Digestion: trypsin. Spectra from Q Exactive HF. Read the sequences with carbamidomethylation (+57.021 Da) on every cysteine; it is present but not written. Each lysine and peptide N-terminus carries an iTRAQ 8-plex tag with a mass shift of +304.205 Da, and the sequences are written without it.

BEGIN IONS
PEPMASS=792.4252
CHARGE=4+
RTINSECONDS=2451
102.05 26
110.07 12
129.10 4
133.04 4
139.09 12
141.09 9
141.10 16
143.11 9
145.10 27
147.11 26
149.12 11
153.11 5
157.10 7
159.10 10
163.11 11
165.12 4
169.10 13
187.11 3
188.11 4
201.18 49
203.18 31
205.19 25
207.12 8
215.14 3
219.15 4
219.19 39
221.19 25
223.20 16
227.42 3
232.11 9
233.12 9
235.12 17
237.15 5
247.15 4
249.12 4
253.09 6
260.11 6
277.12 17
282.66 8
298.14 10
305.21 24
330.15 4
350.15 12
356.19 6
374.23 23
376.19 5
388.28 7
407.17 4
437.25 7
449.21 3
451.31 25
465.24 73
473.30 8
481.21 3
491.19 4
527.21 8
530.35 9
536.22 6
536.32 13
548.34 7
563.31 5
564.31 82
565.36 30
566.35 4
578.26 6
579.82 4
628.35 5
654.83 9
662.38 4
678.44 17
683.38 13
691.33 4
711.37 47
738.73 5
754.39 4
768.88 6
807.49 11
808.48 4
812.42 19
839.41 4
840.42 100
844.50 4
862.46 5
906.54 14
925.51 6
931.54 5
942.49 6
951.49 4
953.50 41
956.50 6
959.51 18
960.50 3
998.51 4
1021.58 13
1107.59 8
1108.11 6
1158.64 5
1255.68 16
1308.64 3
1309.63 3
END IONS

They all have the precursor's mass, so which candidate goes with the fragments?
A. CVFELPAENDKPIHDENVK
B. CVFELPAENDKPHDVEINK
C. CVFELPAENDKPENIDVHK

Option: B; peptide: CVFELPAENDKPHDVEINK.

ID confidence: 0.99
Peaks accounted for: y1 (451.31), y2 (565.36), y3 (678.44), y4 (807.49), y5 (906.54), y6 (1021.58), y7 (1158.64), y7²⁺ (579.82), y8 (1255.68), y8²⁺ (628.35), y9²⁺ (844.50), y14²⁺ (1107.59), y14³⁺ (738.73), b1 (465.24), b2 (564.31), b3 (711.37), b4 (840.42), b5 (953.50), b11²⁺ (956.50), b14³⁺ (754.39), y2-NH3 (548.34), a1 (437.25), a2 (536.32), a3 (683.38), a4 (812.42), a5 (925.51), int. PA (169.10), int. PH-CO (207.12), int. PH (235.12), int. FE-CO (249.12), int. HD (253.09), int. FE (277.12), int. PAE (298.14), int. PHDV (449.21), int. KP (530.35), int. PHDVEI (691.33), imm. E (102.05), imm. H (110.07), imm. C(cam) (133.04), tag ion (305.21)